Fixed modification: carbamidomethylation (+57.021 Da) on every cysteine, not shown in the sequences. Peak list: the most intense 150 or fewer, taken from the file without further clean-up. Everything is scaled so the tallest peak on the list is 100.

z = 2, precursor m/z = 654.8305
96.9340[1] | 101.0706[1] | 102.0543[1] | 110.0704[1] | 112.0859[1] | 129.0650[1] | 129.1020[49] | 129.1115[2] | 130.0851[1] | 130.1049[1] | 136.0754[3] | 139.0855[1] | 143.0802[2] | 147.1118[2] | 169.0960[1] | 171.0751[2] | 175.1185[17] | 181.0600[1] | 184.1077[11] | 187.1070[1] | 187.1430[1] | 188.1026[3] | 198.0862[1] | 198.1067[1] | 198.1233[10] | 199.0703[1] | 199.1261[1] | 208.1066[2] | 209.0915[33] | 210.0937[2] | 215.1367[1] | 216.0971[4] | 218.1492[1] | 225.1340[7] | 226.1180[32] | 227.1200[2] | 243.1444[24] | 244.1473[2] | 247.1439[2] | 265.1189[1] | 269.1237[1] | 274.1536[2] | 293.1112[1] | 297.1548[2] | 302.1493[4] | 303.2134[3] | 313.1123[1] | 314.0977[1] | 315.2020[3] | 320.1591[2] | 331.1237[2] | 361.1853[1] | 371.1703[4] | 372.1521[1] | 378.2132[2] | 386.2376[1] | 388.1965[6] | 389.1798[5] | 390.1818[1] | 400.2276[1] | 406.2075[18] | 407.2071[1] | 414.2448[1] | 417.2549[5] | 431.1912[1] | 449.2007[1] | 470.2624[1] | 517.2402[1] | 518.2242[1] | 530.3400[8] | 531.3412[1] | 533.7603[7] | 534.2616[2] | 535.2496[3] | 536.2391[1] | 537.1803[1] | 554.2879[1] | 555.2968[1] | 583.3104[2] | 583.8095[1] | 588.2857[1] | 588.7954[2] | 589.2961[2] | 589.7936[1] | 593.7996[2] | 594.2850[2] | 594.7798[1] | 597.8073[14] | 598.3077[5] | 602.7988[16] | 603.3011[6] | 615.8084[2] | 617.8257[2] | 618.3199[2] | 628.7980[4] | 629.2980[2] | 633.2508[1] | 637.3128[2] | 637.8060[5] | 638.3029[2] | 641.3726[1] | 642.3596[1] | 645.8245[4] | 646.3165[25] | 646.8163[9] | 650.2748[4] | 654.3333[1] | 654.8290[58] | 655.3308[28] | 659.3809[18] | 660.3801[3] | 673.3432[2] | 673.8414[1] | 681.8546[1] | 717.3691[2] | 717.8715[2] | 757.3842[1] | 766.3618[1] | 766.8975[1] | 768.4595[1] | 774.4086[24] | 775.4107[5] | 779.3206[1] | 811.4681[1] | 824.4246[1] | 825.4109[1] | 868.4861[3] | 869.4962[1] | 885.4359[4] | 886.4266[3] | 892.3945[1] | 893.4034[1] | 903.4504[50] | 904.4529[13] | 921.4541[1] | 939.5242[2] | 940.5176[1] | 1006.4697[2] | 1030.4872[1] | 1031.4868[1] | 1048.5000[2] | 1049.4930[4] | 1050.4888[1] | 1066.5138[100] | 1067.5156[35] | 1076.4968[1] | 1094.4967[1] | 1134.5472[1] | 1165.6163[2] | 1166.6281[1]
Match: NKYEDEINKR (confidence 0.90)
Calculated monoisotopic mass: 1307.6470 Da | Explained intensity: 70% | Backbone bonds with an ion: 9 of 9 | Measured neutral mass: 1307.646 Da | Stretches of unproven order: none
Ions assigned: 175.1185 y1, 303.2134 y2, 417.2549 y3, 530.3400 y4, 659.3809 y5, 774.4086 y6, 903.4504 y7, 1066.5138 y8, 533.7603 y8²⁺, 597.8073 y9²⁺, 243.1444 b2, 406.2075 b3, 535.2496 b4, 650.2748 b5, 779.3206 b6, 892.3945 b7, 1134.5472 b9, 400.2276 y3-NH3, 641.3726 y5-H2O, 642.3596 y5-NH3, 757.3842 y6-NH3, 885.4359 y7-H2O, 886.4266 y7-NH3, 1048.5000 y8-H2O, 1049.4930 y8-NH3, 225.1340 b2-H2O, 226.1180 b2-NH3, 388.1965 b3-H2O, 389.1798 b3-NH3, 517.2402 b4-H2O, 518.2242 b4-NH3, 633.2508 b5-NH3, 378.2132 a3, 645.8245 prec-H2O²⁺, 646.3165 prec-NH3²⁺, 654.8290 prec²⁺, 265.1189 YE-CO internal, 293.1112 YE internal, 536.2391 KYED internal, 537.1803 YEDE internal, 102.0543 imm E, 112.0859 imm R-NH3, 129.1115 imm R, 136.0754 imm Y, 227.1200 b2-NH3+i, 244.1473 b2+i, 390.1818 b3-NH3+i, 407.2071 b3+i, 531.3412 y4+i, 534.2616 y8²⁺+i, 598.3077 y9²⁺+i, 646.8163 prec-NH3²⁺+i, 655.3308 prec²⁺+i, 660.3801 y5+i, 775.4107 y6+i, 904.4529 y7+i, 1050.4888 y8-NH3+i, 1067.5156 y8+i

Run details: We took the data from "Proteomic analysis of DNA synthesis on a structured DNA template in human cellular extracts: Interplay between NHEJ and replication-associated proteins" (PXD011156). The sample was sourced from Homo sapiens. The study asks which proteins from human cell-free extracts bind a structured single-stranded DNA template containing hairpins during primer extension, and how they affect DNA synthesis. Proteins bound to the template were analysed by proteomics, including conditions with DNA-PKcs inhibition and with double-stranded oligos that sequester the DNA-PK complex. Spectra were acquired on Q Exactive.